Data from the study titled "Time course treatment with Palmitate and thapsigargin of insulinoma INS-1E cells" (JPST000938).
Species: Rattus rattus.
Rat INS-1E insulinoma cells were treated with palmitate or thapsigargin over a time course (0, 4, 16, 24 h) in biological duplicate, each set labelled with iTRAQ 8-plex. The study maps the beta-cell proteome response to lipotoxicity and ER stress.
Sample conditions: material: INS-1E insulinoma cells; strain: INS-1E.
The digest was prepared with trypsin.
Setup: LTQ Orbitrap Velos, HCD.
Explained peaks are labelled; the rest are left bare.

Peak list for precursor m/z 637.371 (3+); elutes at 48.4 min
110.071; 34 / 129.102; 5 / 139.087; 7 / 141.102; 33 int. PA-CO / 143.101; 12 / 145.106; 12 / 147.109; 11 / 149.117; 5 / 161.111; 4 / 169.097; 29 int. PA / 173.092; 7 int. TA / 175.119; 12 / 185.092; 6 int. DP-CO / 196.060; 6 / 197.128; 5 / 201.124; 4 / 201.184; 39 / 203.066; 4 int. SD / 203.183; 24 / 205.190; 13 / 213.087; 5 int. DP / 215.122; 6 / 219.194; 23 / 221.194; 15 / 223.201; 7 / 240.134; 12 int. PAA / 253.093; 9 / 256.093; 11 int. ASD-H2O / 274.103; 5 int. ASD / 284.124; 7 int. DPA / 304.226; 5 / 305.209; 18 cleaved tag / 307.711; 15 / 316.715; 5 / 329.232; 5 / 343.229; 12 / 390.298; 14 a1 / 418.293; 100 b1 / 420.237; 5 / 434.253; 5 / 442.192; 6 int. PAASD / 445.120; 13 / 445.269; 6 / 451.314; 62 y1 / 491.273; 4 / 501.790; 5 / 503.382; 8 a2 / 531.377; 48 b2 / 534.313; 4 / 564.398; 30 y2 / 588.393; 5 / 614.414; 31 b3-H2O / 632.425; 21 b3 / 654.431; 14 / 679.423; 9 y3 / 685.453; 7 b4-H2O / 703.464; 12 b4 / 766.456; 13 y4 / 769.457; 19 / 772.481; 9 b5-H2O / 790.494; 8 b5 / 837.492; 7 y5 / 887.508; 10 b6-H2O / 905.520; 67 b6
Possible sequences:
1. (itraq8)-LLTASDPAASDLK(itraq8), probability 99%
Modified residues: an iTRAQ 8-plex tag on the N-terminus and an iTRAQ 8-plex tag on K13
Elemental formula: C70[13C]14H144N20[15N]2O27
Explained intensity: 61%
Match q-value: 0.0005
Order not shown by the fragments: P7-A8